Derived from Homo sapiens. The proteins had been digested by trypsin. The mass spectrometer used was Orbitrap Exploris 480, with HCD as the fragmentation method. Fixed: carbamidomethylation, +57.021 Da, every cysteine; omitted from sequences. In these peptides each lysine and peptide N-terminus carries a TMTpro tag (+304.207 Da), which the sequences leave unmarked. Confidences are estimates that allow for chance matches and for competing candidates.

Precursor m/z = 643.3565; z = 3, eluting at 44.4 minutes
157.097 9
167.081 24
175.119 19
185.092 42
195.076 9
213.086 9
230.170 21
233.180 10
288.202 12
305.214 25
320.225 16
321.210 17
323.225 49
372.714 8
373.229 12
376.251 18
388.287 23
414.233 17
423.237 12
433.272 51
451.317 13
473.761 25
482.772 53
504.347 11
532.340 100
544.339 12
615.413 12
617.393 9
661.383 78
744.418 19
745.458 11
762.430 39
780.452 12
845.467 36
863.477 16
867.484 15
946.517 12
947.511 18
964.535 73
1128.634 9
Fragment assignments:
780.452 → y4
867.484 → y5
482.772 → y6 2+
376.251 → b1
433.272 → b2
532.340 → b3
661.383 → b4
762.430 → b5
863.477 → b6
947.511 → y6-NH3
744.418 → b5-H2O
845.467 → b6-H2O
946.517 → b7-H2O
504.347 → a3
964.535 → prec 2+
157.097 → int. GV
167.081 → int. PS-H2O
185.092 → int. PS
617.393 → int. PSK
305.214 → whole tag
Leading candidate: AGVETTTPSKQSN (prob. 99%)
Modified residues: only the fixed ones | Formula: C69[13C]14H140N18[15N]4O29 | Calculated monoisotopic mass: 1927.0508 Da | Mass error: -1.6 ppm | Intensity explained: 68% | Backbone bonds with an ion: 9 of 12 | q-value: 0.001 | Measured neutral mass: 1927.048 Da